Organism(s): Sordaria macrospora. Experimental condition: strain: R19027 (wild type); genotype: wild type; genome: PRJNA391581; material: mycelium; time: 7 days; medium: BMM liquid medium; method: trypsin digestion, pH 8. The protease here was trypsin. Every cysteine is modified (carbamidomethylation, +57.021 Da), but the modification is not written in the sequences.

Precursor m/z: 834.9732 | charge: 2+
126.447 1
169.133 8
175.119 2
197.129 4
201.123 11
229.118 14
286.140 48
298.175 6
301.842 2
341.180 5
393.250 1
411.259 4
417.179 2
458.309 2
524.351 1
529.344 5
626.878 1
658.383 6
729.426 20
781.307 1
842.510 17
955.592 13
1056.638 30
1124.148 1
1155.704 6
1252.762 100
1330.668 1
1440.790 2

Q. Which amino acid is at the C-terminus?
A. Arginine, symbol R.

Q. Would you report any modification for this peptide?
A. No reportable modification.

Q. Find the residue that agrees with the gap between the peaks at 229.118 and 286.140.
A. The separation is 57.022, consistent with glycine (G) at residue mass 57.021.

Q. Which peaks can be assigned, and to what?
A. y1 (175.119), y4 (458.309), y5 (529.344), y6 (658.383), y7 (729.426), y8 (842.510), y9 (955.592), y10 (1056.638), y11 (1155.704), y12 (1252.762), y12^2 (626.878), b2 (229.118), b3 (286.140), b4 (417.179), a2 (201.123), int. PV-28 (169.133), int. PV (197.129), int. PVT (298.175), int. PVTL (411.259)

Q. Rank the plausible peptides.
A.
1. DLGMPVTLIAEAVLAR	confident, 99%